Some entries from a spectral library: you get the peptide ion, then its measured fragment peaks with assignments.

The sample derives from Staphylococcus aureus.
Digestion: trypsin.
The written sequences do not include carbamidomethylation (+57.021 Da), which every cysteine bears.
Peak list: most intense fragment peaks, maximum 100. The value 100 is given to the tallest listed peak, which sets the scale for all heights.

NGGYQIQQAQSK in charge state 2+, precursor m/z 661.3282
101.072: 19 imm(Q)
129.102: 15 y1-H2O
136.062: 21
136.076: 78 imm(Y)
138.586: 12
144.077: 16 a2
147.114: 15 y1
158.885: 9
172.072: 84 b2
178.055: 10
193.097: 11
212.067: 16 b3-NH3
216.136: 10 y2-H2O
222.051: 12
229.093: 100 b3
234.145: 58 y2
259.727: 11
273.142: 13
278.115: 10 GGY internal
292.129: 14 YQ internal
306.107: 10
311.134: 11
312.090: 10
347.136: 16
362.203: 27 y3
364.161: 22 a4
375.132: 12 b4-NH3
392.156: 28 b4
433.241: 46 y4
486.163: 12
502.210: 15 b5-H2O
503.186: 13 b5-NH3
507.701: 12
520.213: 11 b5
544.273: 13 y5-NH3
556.725: 12
561.299: 47 y5
569.311: 13
586.746: 12
641.308: 13
672.333: 40 y6-NH3
689.359: 79 y6
802.446: 98 y7
869.906: 13
913.470: 40 y8-NH3
930.502: 73 y8
987.281: 10
1093.553: 21 y9
1094.582: 12
Probability: 99%

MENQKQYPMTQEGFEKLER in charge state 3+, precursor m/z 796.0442
169.134: 19
175.119: 14 y1
178.053: 10
201.123: 11
201.941: 6
210.026: 18
233.096: 21 a2
242.151: 8
242.189: 10 KL internal
243.110: 14 NQ internal
244.094: 9 EN internal
251.103: 10
254.149: 11
256.658: 8
260.197: 9
261.089: 19 b2
375.131: 11 b3
392.155: 8
417.248: 13 y3
439.741: 23 y7 2+
441.454: 9
457.173: 9
486.292: 18
496.231: 10
503.189: 14 b4
545.342: 22 y4
553.620: 9
584.335: 15
618.816: 15 y10 2+
626.280: 9 b10 2+
662.329: 9
674.391: 14 y5
682.391: 100
723.856: 10 y12-H2O 2+
732.864: 49 y12 2+
759.349: 20 b6
790.696: 12
812.426: 17
869.898: 12 y14-NH3 2+
878.471: 60 y7
922.414: 34 b7
930.501: 11
942.468: 18 y15 2+
998.605: 13
999.608: 25
1007.510: 58 y8
1027.547: 30
1133.478: 11 b9-NH3
1135.576: 24 y9
1167.661: 32
1218.598: 15 y10-H2O
1236.631: 33 y10
1360.707: 14
1363.773: 16
1464.726: 25 y12
Probability: 99%